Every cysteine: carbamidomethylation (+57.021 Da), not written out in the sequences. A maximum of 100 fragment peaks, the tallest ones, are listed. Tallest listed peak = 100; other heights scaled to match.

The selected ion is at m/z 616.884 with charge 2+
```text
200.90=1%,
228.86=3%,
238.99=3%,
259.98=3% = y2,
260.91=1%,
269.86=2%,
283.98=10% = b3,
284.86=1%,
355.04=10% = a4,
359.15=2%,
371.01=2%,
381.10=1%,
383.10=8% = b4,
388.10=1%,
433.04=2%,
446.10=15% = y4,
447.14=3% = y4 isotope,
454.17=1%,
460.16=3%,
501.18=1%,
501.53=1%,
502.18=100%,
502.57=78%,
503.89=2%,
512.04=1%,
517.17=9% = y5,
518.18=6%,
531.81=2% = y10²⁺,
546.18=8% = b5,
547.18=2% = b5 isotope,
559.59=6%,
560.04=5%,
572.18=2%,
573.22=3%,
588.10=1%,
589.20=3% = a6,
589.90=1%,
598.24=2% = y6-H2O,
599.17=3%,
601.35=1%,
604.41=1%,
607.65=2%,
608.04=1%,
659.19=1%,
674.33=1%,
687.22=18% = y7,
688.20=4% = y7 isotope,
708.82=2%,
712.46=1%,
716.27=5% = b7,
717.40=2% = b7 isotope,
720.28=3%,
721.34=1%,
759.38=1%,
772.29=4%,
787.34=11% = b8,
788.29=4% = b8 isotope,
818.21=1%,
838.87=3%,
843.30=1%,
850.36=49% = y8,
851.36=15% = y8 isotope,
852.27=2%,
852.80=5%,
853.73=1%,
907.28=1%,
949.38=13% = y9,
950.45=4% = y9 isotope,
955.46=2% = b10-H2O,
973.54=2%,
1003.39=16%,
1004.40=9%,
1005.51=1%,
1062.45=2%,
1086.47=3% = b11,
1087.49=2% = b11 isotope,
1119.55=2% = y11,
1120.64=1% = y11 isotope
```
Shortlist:
1. LGLVYAVASVLK 99%
Formula: C59H101N13O15
Calculated monoisotopic mass: 1231.7540 Da
Bonds covered: 9 of 11
Stretches of unproven order: A6-V7, S9-V10

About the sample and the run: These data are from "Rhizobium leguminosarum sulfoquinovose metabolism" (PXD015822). The sample derives from Rhizobium cf. leguminosarum. Sample details: material: whole cell lysate; treatment: sulfoquinovose. The sample was digested using trypsin. Peptides were fragmented with CID and the spectra were recorded on LTQ Orbitrap Elite. Fragment masses are of low resolution, good to about 0.5 m/z.